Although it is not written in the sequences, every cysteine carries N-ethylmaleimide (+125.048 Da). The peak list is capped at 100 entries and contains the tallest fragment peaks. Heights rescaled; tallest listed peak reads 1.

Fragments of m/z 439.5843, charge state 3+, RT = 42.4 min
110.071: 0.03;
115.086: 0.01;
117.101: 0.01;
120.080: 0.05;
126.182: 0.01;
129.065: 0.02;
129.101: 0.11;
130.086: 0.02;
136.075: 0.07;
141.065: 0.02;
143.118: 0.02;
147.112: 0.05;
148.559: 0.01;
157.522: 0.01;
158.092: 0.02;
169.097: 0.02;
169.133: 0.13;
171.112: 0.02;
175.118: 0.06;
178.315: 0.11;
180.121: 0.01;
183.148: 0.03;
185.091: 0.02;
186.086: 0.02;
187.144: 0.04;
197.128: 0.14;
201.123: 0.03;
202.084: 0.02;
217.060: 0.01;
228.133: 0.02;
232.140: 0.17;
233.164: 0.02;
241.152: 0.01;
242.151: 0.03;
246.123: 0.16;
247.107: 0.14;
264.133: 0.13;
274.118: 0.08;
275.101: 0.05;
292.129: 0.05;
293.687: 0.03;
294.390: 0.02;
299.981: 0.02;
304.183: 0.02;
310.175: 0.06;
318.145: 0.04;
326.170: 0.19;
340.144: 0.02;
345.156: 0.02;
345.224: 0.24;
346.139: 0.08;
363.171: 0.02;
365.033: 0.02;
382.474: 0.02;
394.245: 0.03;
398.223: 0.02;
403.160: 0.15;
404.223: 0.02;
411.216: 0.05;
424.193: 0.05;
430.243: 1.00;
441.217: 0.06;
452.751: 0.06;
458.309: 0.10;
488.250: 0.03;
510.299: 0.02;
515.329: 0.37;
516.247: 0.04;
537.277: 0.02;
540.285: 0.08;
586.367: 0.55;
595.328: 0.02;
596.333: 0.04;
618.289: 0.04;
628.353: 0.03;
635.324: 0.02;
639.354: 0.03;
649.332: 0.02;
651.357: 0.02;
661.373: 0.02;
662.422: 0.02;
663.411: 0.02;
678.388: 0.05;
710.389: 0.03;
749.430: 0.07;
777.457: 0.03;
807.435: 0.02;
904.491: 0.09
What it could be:
  ANVKPPAVVMYK (prob. 90%)
Elemental formula: C61H101N15O15S
Theoretical neutral mass: 1315.7322 Da
Precursor mass error: -0.9 ppm
Precursor neutral mass: 1315.731 Da
Peptide ends: one end was not made by the enzyme
Matched peaks: y1-H2O (129.101), y1-NH3 (130.086), imm. Y (136.075), y1 (147.112), a2 (158.092), b2 (186.086), b6++ (304.183), y2 (310.175), y7++ (404.223), y3-NH3 (424.193), y3 (441.217), y8++ (452.751), b5 (510.299), y4 (540.285), y5 (639.354), b7-NH3 (661.373), b7 (678.388), y6 (710.389), b8 (777.457), y7 (807.435), y8 (904.491)

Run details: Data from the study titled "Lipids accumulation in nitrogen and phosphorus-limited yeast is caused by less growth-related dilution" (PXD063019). The study covers Yarrowia lipolytica and Rhodotorula toruloides. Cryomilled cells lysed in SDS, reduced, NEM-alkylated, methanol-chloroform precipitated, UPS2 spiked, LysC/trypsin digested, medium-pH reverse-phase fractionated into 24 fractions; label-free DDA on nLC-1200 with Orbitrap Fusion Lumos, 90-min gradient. Proteins were digested with trypsin. Fragment ions were generated by HCD.